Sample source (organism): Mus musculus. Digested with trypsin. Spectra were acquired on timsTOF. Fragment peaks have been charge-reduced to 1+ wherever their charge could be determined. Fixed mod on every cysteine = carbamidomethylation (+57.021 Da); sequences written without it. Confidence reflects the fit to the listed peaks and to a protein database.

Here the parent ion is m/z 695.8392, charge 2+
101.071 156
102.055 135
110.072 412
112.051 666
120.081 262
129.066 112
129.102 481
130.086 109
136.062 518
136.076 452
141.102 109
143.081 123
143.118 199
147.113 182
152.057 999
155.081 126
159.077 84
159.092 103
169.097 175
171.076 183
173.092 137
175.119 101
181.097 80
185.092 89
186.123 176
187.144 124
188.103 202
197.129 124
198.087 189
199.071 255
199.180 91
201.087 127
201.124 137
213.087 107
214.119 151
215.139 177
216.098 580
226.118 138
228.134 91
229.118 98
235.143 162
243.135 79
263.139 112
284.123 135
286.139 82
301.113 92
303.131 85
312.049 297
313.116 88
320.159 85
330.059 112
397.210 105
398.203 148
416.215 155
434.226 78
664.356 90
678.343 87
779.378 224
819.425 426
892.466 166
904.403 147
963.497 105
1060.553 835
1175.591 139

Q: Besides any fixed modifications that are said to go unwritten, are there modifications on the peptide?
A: No reportable modification.

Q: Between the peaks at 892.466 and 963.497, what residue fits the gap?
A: Measured gap 71.031 versus residue mass 71.037: a match to alanine (A).

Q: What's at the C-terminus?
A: K = lysine.

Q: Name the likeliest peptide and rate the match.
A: NTDPALDSELTSK
Match confidence: 99%

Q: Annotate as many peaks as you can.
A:
- imm. E, 102.055
- y1-H2O, 129.102
- y1-NH3, 130.086
- y1, 147.113
- a2, 188.103
- b2-H2O, 198.087
- b2-NH3, 199.071
- b2, 216.098
- int. DPA, 284.123
- a3, 303.131
- b3-H2O, 313.116
- int. DPAL, 397.210
- y6, 664.356
- y7, 779.378
- y8, 892.466
- y9, 963.497
- y10, 1060.553
- y11, 1175.591

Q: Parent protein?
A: Dipeptidyl peptidase 3 (Dpp3, Q99KK7), residues 221 to 233 (other genes whose proteins hold it: 1).